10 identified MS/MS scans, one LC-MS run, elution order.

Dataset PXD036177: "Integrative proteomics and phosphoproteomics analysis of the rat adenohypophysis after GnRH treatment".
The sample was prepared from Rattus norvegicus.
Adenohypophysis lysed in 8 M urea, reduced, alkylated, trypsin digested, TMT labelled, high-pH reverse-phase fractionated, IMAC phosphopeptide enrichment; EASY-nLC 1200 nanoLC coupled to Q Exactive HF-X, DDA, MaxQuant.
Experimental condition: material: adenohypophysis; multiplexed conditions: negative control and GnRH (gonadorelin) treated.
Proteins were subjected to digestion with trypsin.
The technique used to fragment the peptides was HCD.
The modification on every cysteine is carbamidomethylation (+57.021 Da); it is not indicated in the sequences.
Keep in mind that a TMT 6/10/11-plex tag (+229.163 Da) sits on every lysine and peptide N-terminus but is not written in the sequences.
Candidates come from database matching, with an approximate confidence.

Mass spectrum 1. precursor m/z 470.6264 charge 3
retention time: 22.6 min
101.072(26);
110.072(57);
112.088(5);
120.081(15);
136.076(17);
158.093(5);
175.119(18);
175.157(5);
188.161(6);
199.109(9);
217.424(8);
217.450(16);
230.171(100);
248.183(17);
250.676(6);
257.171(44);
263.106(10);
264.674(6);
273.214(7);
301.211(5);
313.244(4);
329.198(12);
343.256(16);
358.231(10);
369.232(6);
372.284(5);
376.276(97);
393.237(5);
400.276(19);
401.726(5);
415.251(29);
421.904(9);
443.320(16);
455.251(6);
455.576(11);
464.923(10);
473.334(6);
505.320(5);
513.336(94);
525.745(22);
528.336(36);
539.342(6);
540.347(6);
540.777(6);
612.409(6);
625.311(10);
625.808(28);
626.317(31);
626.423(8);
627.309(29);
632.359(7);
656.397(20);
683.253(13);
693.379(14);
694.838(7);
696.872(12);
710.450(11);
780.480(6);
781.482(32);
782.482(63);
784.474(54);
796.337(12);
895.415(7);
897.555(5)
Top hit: NAIQQIHK
How sure: confident, 99%
Error: +1.2 ppm; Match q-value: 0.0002
Fragment matches:
ion	m/z
imm. Q	101.07
imm. H	110.07
cleaved tag	230.17
y2++	257.17
y4-NH3++	369.23
y1+	376.28
b2+	415.25
y2+	513.34
b3+	528.34
y3+	626.42
b4+	656.40

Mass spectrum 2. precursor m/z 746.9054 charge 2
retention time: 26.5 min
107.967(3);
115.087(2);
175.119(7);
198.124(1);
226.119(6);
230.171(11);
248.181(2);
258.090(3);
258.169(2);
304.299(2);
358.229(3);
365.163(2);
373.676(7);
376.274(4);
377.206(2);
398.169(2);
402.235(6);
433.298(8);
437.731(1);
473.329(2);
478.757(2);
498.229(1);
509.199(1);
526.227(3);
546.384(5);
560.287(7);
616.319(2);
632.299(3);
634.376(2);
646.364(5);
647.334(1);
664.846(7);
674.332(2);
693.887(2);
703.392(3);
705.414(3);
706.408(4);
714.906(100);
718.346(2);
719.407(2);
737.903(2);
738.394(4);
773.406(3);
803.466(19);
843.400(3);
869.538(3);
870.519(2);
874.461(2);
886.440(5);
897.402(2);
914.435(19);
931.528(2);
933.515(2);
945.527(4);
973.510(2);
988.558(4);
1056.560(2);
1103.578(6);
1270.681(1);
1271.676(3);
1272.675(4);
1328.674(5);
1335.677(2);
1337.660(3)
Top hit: GSADNVTVM(+15.99)VVR
How sure: fairly confident, 90%
Error: +3.0 ppm; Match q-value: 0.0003
Fragment matches:
ion	m/z
y1+	175.12
cleaved tag	230.17
b4+	560.29
b5+	674.33
y6-NH3+	703.39
prec-CH4SO++	714.91
prec-H2O++	737.90
prec-NH3++	738.39
b6+	773.41
b7+	874.46
y8+	933.52
a8+	945.53
b8+	973.51
b9-CH4SO+	1056.56

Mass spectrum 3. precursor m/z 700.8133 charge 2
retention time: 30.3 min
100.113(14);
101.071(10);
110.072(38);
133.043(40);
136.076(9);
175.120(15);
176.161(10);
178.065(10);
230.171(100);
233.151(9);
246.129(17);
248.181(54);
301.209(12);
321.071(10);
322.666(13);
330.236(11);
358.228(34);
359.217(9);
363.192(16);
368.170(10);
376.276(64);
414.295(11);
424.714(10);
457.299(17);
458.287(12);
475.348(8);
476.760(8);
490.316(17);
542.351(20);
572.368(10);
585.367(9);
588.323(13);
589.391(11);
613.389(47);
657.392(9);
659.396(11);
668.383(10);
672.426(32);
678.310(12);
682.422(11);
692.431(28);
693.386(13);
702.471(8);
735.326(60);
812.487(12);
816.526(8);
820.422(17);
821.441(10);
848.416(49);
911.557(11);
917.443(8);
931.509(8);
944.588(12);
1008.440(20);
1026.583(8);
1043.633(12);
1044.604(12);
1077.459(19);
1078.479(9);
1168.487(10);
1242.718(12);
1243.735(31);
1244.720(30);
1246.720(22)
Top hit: NSSCGLCCIT
How sure: fairly confident, 90%
Error: +1.7 ppm; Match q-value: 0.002
Fragment matches:
ion	m/z
imm. C(cam)	133.04
cleaved tag	230.17
y2+	233.15
b4+	678.31
b5+	735.33
a6+	820.42
b6+	848.42
b7+	1008.44
b8+	1168.49
Probable co-eluting peptide: QVQNLVNK (2+, m/z 700.94): y1+ 376.28, b2+ 457.30, y2+ 490.32, y3+ 589.39, y4+ 702.47, b5+ 812.49, b6+ 911.56

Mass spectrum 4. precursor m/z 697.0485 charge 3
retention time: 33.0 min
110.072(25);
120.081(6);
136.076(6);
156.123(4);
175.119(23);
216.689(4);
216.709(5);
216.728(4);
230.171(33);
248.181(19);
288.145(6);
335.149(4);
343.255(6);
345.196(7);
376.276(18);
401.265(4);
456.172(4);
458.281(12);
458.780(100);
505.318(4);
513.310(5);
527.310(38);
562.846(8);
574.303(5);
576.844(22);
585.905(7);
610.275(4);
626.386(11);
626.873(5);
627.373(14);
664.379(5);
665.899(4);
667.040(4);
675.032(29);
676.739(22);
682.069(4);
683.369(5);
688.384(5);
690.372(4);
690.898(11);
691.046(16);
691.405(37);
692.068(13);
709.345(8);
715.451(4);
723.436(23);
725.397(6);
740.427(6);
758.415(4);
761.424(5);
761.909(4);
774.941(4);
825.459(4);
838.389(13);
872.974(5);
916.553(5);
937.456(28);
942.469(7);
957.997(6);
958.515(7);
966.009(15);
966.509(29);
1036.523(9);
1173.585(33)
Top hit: DKVDHVVEVCFQR
How sure: confident, 99%
Error: +2.1 ppm; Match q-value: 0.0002
Fragment matches:
ion	m/z
imm. H	110.07
imm. F	120.08
y1+	175.12
cleaved tag	230.17
b1+	345.20
b3++	401.27
b4++	458.78
b5++	527.31
b6++	576.84
y4+	610.28
b8++	690.90
prec-H2O+++	691.05
y5+	709.35
b9++	740.43
y6+	838.39
y12++	872.97
b4+	916.55
y7+	937.46
y8+	1036.52
y9+	1173.59

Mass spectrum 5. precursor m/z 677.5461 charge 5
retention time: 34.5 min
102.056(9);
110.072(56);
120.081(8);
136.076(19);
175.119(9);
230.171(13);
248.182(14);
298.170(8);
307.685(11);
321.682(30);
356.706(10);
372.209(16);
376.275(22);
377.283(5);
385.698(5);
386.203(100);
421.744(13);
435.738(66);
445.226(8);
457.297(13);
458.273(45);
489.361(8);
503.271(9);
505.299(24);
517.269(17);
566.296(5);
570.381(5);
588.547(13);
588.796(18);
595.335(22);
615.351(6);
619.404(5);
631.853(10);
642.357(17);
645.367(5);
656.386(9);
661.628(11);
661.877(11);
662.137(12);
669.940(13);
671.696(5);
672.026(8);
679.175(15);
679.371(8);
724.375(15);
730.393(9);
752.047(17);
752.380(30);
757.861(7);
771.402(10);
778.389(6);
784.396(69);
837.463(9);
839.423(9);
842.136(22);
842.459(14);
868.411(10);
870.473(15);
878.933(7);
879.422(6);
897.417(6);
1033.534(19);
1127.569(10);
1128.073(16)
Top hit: FQHEVYPPCKPECESSLLEHPVSR
How sure: fairly confident, 90%
Error: +2.9 ppm; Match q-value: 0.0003
Fragment matches:
ion	m/z
imm. E	102.06
imm. H	110.07
imm. F	120.08
imm. Y	136.08
y1+	175.12
cleaved tag	230.17
y5++	298.17
b3++	321.68
b4++	386.20
b5++	435.74
y4+	458.27
b2+	505.30
b6++	517.27
y5+	595.34
int. PCK	615.35
b3+	642.36
y6+	724.38
y17+++	752.05
y17+++ M+1	752.38
b4+	771.40
y18+++	784.40
y7+	837.46
b5+	870.47
b6+	1033.53
y17++	1127.57
y17++ M+1	1128.07

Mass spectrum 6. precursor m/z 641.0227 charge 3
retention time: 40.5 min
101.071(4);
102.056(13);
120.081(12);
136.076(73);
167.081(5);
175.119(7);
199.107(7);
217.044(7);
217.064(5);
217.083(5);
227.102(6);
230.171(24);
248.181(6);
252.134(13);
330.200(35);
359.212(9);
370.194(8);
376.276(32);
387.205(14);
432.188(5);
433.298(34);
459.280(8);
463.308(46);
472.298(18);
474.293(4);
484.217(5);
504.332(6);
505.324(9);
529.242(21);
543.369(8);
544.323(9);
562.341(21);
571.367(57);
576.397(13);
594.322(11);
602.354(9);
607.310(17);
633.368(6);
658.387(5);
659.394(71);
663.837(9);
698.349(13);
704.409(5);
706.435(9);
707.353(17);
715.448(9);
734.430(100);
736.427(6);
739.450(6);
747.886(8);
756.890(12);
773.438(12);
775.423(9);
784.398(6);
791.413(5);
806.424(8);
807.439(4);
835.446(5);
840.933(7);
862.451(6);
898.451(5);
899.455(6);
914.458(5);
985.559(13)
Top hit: ELVYPPGYNPEGK
How sure: confident, 99%
Error: +3.3 ppm; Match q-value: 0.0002
Fragment matches:
ion	m/z
imm. E	102.06
imm. Y	136.08
int. PE-CO	199.11
int. PE	227.10
cleaved tag	230.17
int. PPG	252.13
y4++	330.20
b1+	359.21
y1+	376.28
int. PGYN	432.19
y2+	433.30
b2+	472.30
int. PPGYN	529.24
a3+	543.37
y3+	562.34
b3+	571.37
y9++	594.32
y4+	659.39
a4+	706.44
b4+	734.43
y5+	773.44
b7+	985.56

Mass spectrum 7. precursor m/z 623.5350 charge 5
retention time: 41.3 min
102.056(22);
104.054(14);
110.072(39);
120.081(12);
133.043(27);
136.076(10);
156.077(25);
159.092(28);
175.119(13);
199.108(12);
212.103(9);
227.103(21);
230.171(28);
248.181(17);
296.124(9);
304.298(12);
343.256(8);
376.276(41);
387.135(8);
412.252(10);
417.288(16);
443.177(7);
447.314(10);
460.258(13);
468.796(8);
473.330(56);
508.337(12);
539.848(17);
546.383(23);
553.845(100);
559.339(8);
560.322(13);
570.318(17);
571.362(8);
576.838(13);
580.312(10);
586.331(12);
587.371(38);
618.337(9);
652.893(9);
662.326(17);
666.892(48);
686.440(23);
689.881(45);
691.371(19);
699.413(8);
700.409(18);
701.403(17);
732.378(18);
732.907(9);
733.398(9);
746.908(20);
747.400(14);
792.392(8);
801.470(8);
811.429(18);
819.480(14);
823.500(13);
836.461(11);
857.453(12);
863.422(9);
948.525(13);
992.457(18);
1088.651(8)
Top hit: KFVLCPECENPETDLHVNPK
How sure: confident, 99%
Error: +3.0 ppm; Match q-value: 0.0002
Fragment matches:
ion	m/z
imm. E	102.06
imm. H	110.07
imm. F	120.08
imm. C(cam)	133.04
int. PE-CO	199.11
int. NP	212.10
int. PE	227.10
cleaved tag	230.17
y1+	376.28
int. CPE	387.14
y5++	412.25
b3++	417.29
int. PETD	443.18
y10+++	460.26
y6++	468.80
y2+	473.33
b5++	553.85
y8++	576.84
y3+	587.37
b7++	666.89
y4+	686.44
y10++	689.88
b8++	746.91
b9++	811.43
y5+	823.50

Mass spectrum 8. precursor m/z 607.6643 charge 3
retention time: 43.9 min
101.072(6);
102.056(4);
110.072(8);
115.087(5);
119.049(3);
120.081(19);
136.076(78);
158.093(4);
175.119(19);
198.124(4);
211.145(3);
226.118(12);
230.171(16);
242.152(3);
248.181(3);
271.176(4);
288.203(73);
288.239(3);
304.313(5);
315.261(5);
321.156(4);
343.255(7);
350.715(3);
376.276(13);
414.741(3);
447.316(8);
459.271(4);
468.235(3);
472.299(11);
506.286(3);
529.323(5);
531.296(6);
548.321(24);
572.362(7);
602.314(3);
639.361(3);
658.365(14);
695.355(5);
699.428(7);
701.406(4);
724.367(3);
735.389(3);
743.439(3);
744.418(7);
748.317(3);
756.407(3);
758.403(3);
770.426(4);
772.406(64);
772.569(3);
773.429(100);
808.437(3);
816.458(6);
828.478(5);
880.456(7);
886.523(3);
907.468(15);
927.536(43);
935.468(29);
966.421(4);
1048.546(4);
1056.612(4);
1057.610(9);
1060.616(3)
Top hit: IEGENYLPQPIYR
How sure: confident, 99%
Error: +2.2 ppm; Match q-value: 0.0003
Fragment matches:
ion	m/z
imm. Q	101.07
imm. E	102.06
imm. Y	136.08
y1-NH3+	158.09
y1+	175.12
int. PQ-CO	198.12
int. LP	211.15
int. PQ	226.12
cleaved tag	230.17
a1+	315.26
y2-NH3+	321.16
b1+	343.26
b2+	472.30
b3+	529.32
y4-NH3+	531.30
y4+	548.32
b4+	658.37
y6-NH3+	756.41
b5+	772.41
y6+	773.43
y7+	886.52
b6+	935.47
b7+	1048.55

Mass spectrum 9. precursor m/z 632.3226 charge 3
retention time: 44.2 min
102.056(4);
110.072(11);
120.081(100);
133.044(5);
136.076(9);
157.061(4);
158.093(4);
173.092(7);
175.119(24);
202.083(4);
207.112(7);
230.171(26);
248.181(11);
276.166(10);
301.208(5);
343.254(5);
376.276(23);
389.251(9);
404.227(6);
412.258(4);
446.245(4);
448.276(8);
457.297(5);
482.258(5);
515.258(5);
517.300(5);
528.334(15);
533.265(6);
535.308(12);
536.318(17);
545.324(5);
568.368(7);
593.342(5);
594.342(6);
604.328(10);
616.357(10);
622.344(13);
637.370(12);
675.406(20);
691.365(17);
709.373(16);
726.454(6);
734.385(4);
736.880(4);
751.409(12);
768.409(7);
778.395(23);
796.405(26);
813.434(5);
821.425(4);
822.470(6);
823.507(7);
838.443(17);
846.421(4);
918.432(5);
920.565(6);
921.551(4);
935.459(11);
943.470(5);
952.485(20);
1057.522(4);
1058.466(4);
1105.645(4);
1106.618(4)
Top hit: AFSSSSFNSNTFLTR
How sure: confident, 99%
Error: +1.9 ppm; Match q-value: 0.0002
Fragment matches:
ion	m/z
imm. F	120.08
y1-NH3+	158.09
y1+	175.12
int. NS	202.08
cleaved tag	230.17
y2+	276.17
b1+	301.21
y3+	389.25
b2+	448.28
b3-H2O+	517.30
b3+	535.31
y4+	536.32
a4+	594.34
b4-H2O+	604.33
b4+	622.34
y5+	637.37
b5-H2O+	691.37
b5+	709.37
y6-NH3+	734.39
y6+	751.41
a6+	768.41
b6-H2O+	778.40
b6+	796.41
y7-NH3+	821.43
y7+	838.44
y8-NH3+	935.46
b7+	943.47
y8+	952.49
b8+	1057.52

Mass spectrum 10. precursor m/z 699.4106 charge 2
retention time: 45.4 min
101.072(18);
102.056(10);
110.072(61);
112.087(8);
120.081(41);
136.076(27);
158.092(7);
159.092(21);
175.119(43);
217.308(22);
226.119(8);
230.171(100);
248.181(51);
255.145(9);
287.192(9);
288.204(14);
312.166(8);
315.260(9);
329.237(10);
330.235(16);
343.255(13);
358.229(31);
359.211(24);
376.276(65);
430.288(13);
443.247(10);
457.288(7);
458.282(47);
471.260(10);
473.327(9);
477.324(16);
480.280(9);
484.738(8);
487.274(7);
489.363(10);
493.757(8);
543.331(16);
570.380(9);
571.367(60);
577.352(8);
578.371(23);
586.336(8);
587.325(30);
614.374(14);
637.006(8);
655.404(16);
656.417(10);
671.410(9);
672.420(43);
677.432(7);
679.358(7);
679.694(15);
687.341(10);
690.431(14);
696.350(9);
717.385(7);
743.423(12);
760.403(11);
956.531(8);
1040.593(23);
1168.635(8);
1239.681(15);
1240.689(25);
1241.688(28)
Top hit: GAPSLPGFLGPR
How sure: fairly confident, 90%
Error: +2.6 ppm; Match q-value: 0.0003
Fragment matches:
ion	m/z
imm. R-NH3	112.09
imm. F	120.08
y1-NH3+	158.09
y1+	175.12
cleaved tag	230.17
y2-NH3+	255.15
b1+	287.19
y3-NH3+	312.17
a2+	330.24
b2+	358.23
b5+	655.40
y7+	743.42
b8+	956.53
y10+	1040.59